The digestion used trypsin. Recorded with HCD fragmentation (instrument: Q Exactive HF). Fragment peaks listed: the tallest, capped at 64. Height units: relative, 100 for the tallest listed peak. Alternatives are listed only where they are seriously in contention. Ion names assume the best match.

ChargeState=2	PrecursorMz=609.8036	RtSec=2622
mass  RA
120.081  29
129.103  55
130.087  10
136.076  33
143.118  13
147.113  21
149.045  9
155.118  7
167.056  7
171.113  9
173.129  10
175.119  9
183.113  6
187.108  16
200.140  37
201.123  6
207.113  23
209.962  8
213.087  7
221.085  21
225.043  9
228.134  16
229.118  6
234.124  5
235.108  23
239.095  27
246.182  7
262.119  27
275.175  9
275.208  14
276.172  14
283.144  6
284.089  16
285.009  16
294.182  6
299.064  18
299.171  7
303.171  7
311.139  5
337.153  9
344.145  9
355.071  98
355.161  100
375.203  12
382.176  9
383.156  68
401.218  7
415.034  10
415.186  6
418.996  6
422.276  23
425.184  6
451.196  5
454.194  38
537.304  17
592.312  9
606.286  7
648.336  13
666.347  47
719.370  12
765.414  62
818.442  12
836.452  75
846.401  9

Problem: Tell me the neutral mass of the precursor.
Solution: 1217.593 Da, from (m/z − 1.00728) × 2.

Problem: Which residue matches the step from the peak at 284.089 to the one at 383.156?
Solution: The gap comes to 99.067. The residue that fits is valine (V), residue mass 99.068.

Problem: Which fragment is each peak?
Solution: 147.113 = y1; 275.208 = y2; 422.276 = y3; 537.304 = y4; 666.347 = y5; 765.414 = y6; 836.452 = y7; 284.089 = b3; 383.156 = b4; 454.194 = b5; 129.103 = y1-H2O; 130.087 = y1-NH3; 648.336 = y5-H2O; 818.442 = y7-H2O; 355.161 = a4; 344.145 = VED internal; 415.186 = AVED internal; 120.081 = imm(F)

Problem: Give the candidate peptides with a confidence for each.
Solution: [-17.0265]-QGDVAVEDFKK [firm]

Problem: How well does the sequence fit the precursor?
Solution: m/z calculated: 609.8037. Resulting error: -0.1 ppm.